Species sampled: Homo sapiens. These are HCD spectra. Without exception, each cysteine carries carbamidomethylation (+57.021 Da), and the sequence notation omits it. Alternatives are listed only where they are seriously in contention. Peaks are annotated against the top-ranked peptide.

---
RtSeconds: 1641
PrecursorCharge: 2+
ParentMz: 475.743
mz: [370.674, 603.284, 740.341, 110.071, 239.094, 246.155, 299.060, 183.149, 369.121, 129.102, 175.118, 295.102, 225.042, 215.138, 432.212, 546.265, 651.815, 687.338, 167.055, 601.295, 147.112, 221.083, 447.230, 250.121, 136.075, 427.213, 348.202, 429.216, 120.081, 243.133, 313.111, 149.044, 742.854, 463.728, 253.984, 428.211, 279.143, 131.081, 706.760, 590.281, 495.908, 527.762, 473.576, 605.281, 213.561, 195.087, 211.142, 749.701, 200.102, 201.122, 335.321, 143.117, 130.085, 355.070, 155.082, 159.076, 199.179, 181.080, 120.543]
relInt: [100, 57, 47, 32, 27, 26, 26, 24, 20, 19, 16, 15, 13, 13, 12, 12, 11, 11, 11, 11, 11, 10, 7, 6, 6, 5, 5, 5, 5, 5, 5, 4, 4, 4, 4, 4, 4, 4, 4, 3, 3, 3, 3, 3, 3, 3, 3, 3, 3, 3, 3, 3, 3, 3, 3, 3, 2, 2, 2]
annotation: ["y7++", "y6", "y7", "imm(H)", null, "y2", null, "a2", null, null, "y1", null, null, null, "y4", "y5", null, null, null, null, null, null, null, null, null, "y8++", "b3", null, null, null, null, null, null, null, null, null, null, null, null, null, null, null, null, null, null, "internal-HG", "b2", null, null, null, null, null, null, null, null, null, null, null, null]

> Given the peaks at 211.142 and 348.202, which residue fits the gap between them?
The spacing of 137.060 matches histidine (H), whose residue mass is 137.059.

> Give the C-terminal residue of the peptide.
R, arginine.

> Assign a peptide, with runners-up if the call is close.
PIHGNGEAR [99%]

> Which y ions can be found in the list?
y1, y2, y4, y5, y6, y7 and y8.

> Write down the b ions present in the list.
b2 and b3.

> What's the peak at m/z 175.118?
The peak at m/z 175.118 belongs to y1, i.e. the last residue (R), charge 1+.

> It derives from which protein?
Arfaptin-2 (ARFIP2, P53365), residues 15 to 23.